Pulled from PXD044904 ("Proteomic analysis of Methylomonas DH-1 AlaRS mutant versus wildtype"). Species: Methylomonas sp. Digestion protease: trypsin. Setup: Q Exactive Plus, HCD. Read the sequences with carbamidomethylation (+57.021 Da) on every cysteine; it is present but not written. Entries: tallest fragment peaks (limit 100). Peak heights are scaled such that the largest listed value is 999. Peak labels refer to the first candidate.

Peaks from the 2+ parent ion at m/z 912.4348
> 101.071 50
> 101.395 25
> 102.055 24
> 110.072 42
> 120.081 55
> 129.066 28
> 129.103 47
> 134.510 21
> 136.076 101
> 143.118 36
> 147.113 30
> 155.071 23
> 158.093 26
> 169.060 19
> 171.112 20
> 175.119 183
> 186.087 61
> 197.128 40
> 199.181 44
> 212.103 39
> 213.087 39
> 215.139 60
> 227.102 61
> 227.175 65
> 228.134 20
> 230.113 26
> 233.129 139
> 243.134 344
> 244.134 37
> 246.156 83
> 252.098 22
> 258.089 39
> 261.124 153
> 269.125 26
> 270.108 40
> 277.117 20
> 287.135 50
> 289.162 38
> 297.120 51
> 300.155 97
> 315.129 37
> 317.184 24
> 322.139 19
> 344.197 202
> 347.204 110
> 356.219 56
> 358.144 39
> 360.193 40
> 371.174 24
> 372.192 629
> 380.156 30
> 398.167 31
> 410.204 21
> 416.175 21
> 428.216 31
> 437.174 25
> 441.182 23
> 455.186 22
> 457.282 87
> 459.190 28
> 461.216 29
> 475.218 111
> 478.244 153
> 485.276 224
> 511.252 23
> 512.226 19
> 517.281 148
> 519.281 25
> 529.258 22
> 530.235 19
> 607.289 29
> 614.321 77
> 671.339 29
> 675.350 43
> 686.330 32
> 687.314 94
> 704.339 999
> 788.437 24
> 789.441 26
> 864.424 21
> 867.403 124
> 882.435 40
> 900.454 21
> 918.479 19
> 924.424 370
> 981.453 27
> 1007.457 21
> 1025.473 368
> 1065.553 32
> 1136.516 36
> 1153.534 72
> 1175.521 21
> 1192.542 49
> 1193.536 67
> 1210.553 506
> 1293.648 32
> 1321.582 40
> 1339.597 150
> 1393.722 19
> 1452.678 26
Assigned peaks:
  175.119 y1
  246.156 y2
  347.204 y3
  478.244 y4
  607.289 y5
  704.339 y6
  867.403 y7
  924.424 y8
  1025.473 y9
  1153.534 y10
  1210.553 y11
  1339.597 y12
  1452.678 y13
  372.192 b3
  485.276 b4
  614.321 b5
  671.339 b6
  900.454 b8
  158.093 y1-NH3
  461.216 y4-NH3
  686.330 y6-H2O
  687.314 y6-NH3
  1007.457 y9-H2O
  1192.542 y11-H2O
  1193.536 y11-NH3
  1321.582 y12-H2O
  882.435 b8-H2O
  344.197 a3
  457.282 a4
  186.087 internal GQ
  199.181 internal IL-CO
  212.103 internal QT-H2O
  215.139 internal LE-CO
  227.102 internal PE
  227.175 internal IL
  230.113 internal QT
  233.129 internal YP-CO
  243.134 internal LE
  261.124 internal YP
  269.125 internal GQT-H2O
  287.135 internal GQT
  297.120 internal EGQ-H2O
  300.155 internal LEG
  315.129 internal EGQ
  322.139 internal TGY
  356.219 internal ILE
  358.144 internal PEM
  416.175 internal EGQT
  428.216 internal LEGQ
  459.190 internal PEMT
  101.071 immonium Q
  102.055 immonium E
  120.081 immonium F
  136.076 immonium Y
Potential peptides: {"[Gln->pyro-Glu]-QFILEGQTGYPEMTAR": "99%"}
Elemental formula: C81H122N20O26S; Monoisotopic mass: 1822.8560 Da; Precursor mass error: -0.5 ppm; Backbone bonds with an ion: 13 of 15; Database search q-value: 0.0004; Neutral mass: 1822.855 Da; Order not fixed by the main ion series: Q1-I3